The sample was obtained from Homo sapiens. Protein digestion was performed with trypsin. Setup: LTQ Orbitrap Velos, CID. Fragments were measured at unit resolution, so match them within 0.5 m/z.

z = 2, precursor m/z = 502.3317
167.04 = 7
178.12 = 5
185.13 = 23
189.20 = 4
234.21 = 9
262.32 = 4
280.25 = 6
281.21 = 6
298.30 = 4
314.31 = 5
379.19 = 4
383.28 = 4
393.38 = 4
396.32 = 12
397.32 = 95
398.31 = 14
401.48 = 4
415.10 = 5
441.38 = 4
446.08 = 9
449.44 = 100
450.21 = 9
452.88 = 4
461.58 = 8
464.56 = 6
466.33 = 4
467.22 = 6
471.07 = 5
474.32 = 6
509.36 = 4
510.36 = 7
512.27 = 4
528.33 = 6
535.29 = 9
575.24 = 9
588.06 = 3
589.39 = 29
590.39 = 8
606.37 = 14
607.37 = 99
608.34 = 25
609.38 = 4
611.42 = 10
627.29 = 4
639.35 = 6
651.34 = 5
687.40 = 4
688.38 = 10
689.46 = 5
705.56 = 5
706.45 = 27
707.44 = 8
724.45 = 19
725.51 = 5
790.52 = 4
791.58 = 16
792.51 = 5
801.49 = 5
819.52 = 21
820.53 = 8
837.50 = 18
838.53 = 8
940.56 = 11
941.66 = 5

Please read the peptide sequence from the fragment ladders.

The precursor has m/z 502.3317 and charge 2+, which gives a neutral mass of 1002.649 Da.

With water plus a proton (19.018) as the starting point, the y ladder from the C-terminus reads:
y 185.13: +166.11 = a gap, left open
y 298.30: +113.17 = L/I
y 397.32: +99.02 = V
y 512.27: +114.95 = D
y 611.42: +99.15 = V
y 724.45: +113.03 = L/I
y 837.50: +113.05 = L/I
From the final y ion to the full peptide (MH+): 166.16 = a gap, left open

Here is the b series, read from the N-terminus and starting from a proton (1.007):
b 393.38: +392.37 = a gap, left open
b 607.37: +213.99 = a gap that fits D + V, or L/I + T (order open)
b 706.45: +99.08 = V
b 819.52: +113.07 = L/I
How far from the last b ion to MH+ minus water? 166.13 = a gap, left open

These singly charged ions give only part of the sequence: (166.16 Da)LLVDVL(166.11 Da). Read L as L or I.

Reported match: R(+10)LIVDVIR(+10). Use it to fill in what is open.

R(+10) weighs 166.109, for the gap of 166.16.
R(+10) weighs 166.109, for the gap of 166.11.
Peptide mass: 1002.645 Da (calculated).

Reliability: 99%
Ions assigned:
| m/z | ion |
|---|---|
| 185.13 | y1+ |
| 262.32 | b2-H2O+ |
| 281.21 | y2-NH3+ |
| 298.30 | y2+ |
| 393.38 | b3+ |
| 397.32 | y3+ |
| 398.31 | y3+ 13C |
| 474.32 | b4-H2O+ |
| 512.27 | y4+ |
| 589.39 | b5-H2O+ |
| 607.37 | b5+ |
| 608.34 | b5+ 13C |
| 611.42 | y5+ |
| 688.38 | b6-H2O+ |
| 706.45 | b6+ |
| 724.45 | y6+ |
| 725.51 | y6+ 13C |
| 791.58 | a7+ |
| 801.49 | b7-H2O+ |
| 819.52 | b7+ |
| 837.50 | y7+ |
| 838.53 | y7+ 13C |